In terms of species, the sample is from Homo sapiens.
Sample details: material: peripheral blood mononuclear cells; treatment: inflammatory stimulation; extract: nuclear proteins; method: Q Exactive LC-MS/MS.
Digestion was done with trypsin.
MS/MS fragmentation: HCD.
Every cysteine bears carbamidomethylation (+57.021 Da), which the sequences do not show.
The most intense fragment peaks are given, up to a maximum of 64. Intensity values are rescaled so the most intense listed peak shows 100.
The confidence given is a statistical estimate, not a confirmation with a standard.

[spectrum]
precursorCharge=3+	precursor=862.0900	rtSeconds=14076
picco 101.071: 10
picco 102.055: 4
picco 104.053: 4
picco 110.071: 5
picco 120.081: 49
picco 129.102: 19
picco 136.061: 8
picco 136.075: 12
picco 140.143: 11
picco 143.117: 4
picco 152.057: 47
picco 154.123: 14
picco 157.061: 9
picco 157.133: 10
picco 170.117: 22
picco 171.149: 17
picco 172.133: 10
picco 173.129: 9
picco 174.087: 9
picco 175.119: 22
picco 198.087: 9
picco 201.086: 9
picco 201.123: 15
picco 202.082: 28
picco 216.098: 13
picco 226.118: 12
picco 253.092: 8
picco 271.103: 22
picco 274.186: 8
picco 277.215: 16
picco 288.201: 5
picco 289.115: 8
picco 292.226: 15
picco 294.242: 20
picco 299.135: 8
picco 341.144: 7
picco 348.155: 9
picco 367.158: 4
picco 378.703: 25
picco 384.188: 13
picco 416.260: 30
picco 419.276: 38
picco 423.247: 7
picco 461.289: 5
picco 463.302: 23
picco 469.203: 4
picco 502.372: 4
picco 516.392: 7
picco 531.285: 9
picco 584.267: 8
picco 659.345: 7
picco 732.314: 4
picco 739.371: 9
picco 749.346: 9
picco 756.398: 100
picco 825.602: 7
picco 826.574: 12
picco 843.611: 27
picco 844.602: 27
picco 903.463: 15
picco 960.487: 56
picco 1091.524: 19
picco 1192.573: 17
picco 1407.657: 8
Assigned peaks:
- y1 +R, 175.119
- y2 +I, 288.201
- y3 +Q, 416.260
- y4 +D, 531.285
- y5 +Q, 659.345
- y6 +P, 756.398
- y6++, 378.703
- y7 +F, 903.463
- y8 +G, 960.487
- y9 +M, 1091.524
- y10 +T, 1192.573
- y12 +SQ, 1407.657
- b2 +NS, 202.082
- b3 +S, 289.115
- b7, 749.346
- y6-NH3, 739.371
- b3-H2O, 271.103
- b4-H2O, 384.188
- b6-H2O, 584.267
- b7-NH3, 732.314
- a2, 174.087
- int(SL-CO), 173.129
- int(QS-H2O), 198.087
- int(AE), 201.086
- int(SL), 201.123
- int(QS), 216.098
- int(PQ), 226.118
- int(PQD), 341.144
- int(AEF), 348.155
- int(PQDQ), 469.203
- immonium Q, 101.071
- immonium E, 102.055
- immonium M, 104.053
- immonium F, 120.081
Hits: {"NSSLAEFVQSLSQTMGFPQDQIR picked at isotope +1": "probable"}
Calculated monoisotopic mass: 2582.2435 Da; Explained intensity: 58%; Organism: Homo sapiens; Residues whose order the peaks leave open: N1-S2, L4-F7, V8-L11, S12-Q13